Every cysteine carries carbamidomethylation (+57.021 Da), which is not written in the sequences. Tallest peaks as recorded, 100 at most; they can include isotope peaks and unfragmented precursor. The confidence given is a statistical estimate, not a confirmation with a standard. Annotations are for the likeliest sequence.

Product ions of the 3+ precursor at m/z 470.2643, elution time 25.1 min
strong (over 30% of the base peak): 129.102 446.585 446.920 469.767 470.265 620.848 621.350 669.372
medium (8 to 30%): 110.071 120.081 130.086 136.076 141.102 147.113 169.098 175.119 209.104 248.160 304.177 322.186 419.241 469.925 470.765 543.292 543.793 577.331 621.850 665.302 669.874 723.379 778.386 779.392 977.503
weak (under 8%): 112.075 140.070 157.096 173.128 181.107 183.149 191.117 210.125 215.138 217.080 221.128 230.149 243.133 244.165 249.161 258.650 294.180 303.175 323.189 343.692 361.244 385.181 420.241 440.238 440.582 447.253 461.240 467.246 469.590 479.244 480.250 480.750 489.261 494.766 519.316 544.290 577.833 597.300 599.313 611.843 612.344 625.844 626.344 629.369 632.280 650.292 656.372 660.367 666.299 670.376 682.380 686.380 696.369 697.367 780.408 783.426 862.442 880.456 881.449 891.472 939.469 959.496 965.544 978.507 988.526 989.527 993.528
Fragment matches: 147.113 (y1) | 248.160 (y2) | 361.244 (y3) | 519.316 (y5) | 682.380 (y6) | 783.426 (y7) | 577.331 (y10²⁺) | 620.848 (y11²⁺) | 669.372 (y12²⁺) | 446.585 (y12³⁺) | 169.098 (b2) | 129.102 (y1-H2O) | 130.086 (y1-NH3) | 230.149 (y2-H2O) | 611.843 (y11-H2O²⁺) | 660.367 (y12-H2O²⁺) | 141.102 (a2) | 470.265 (parent³⁺) | 656.372 (PSTRIT internal) | 136.076 (imm Y) | 249.161 (y2 iso1) | 446.920 (y12³⁺ iso1) | 447.253 (y12³⁺ iso2) | 577.833 (y10²⁺ iso1) | 612.344 (y11-H2O²⁺ iso1) | 621.350 (y11²⁺ iso1) | 621.850 (y11²⁺ iso2) | 669.874 (y12²⁺ iso1) | 670.376 (y12²⁺ iso2)
Call: APSTRITYGTITK
Match probability: 0.99
Modifications: none
Chemical formula: C62H105N17O20
Precursor mass error: -0.8 ppm
Matched intensity: 51%
Observed mass: 1407.771 Da
Stretches of unproven order: T4-I6, G9-T10

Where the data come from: The sample: run type: standard. Ion dissociation was performed by HCD. Sample: chemically synthesised peptides.